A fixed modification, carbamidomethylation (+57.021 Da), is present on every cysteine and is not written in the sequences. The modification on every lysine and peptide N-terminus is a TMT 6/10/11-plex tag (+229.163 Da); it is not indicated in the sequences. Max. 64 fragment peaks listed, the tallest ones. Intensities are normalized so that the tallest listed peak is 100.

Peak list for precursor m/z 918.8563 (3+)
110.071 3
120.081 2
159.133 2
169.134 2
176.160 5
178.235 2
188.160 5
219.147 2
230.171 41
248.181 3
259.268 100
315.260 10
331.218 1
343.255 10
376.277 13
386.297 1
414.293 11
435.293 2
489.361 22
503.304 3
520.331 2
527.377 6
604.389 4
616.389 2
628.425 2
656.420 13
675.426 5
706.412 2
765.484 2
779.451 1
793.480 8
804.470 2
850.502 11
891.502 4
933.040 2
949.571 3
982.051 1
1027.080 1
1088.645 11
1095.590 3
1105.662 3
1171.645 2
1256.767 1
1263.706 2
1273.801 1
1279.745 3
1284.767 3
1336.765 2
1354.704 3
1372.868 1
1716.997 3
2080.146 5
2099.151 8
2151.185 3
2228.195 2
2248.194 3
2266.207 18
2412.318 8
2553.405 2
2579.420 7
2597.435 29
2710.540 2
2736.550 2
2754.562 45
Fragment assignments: 376.277 y1 | 489.361 y2 | 604.389 y3 | 675.426 y4 | 804.470 y5 | 891.502 y6 | 1095.590 y8 | 1354.704 y11 | 2099.151 y18 | 2228.195 y19 | 2412.318 y21 | 343.255 b1 | 414.293 b2 | 527.377 b3 | 656.420 b4 | 793.480 b5 | 850.502 b6 | 949.571 b7 | 1105.662 b8 | 1716.997 b15 | 2080.146 b18 | 2151.185 b19 | 2266.207 b20 | 1088.645 b8-NH3 | 1284.767 b10-NH3 | 2248.194 b20-H2O | 315.260 a1 | 386.297 a2 | 628.425 a4 | 765.484 a5 | 2754.562 prec | 110.071 immonium H | 120.081 immonium F | 230.171 cleaved tag
Putative peptide: IALEHGVRPVVGTTGFSEADLK (very high, 99%)
Formula: C118[13C]8H206N30[15N]2O36 | Protein's organism: Bacillus subtilis | Residues whose order the peaks leave open: P9-V11, G12-T14

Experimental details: Species: Bacillus subtilis PY79. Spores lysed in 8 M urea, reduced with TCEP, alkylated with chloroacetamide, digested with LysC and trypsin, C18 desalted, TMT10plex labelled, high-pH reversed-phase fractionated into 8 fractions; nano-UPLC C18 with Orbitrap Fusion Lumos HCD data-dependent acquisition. The digestion used trypsin.